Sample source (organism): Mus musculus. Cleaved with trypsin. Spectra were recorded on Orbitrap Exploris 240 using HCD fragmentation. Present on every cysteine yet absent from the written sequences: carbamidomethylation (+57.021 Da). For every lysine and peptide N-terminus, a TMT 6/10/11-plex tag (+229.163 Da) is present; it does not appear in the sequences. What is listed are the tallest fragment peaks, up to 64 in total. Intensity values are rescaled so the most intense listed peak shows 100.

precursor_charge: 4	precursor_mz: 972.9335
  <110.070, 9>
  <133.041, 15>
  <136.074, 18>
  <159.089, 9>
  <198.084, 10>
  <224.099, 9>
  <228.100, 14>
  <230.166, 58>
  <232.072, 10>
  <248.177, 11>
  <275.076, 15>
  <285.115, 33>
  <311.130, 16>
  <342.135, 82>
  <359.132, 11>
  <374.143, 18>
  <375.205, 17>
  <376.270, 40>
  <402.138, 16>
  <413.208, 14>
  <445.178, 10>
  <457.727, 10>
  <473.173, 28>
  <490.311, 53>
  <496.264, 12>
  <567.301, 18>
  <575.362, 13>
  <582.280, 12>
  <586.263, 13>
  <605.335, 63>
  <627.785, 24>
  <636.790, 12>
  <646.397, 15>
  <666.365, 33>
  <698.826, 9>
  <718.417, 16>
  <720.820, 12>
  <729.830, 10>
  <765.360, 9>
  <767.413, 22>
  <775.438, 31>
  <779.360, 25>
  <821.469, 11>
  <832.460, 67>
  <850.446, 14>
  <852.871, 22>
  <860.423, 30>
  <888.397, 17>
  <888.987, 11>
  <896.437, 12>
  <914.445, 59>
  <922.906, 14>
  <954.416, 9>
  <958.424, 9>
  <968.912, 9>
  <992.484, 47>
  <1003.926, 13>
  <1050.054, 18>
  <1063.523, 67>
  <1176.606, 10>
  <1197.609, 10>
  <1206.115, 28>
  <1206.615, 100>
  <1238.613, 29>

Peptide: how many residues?
A total of 31 residues.

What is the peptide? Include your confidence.
1) EHAVTM(ox)PCTWVM(ox)ACAYAPSGCAIACGGLDNK (0.99)

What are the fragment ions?
mz,ion
832.460,y6
1063.523,y8
605.335,y3
914.445,b6
230.166,cleaved tag
490.311,y2
992.484,y7
376.270,y1
666.365,b4
775.438,y5
473.173,int. PSGCA
779.360,b11²⁺
627.785,b9-H2O²⁺
767.413,b5
852.871,b12²⁺
567.301,b3
136.074,imm. Y
888.397,b13²⁺
375.205,b5-H2O²⁺
718.417,y4
402.138,int. PSGC
275.076,int. CGG
133.041,imm. C(cam)
850.446,b6-CH4SO
586.263,b8²⁺
1003.926,b15²⁺
896.437,b6-H2O
720.820,b10-H2O²⁺
496.264,b2
636.790,b9²⁺
359.132,int. PCT
457.727,b6²⁺
729.830,b10²⁺
232.072,int. AC
1176.606,y9
110.070,imm. H
159.089,imm. W

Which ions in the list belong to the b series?
b2, b3, b4, b5, b6, b8, b9, b10, b11, b12, b13 and b15.

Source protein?
Guanine nucleotide-binding protein subunit beta-5 (Gnb5, P62881), residues 140 to 170.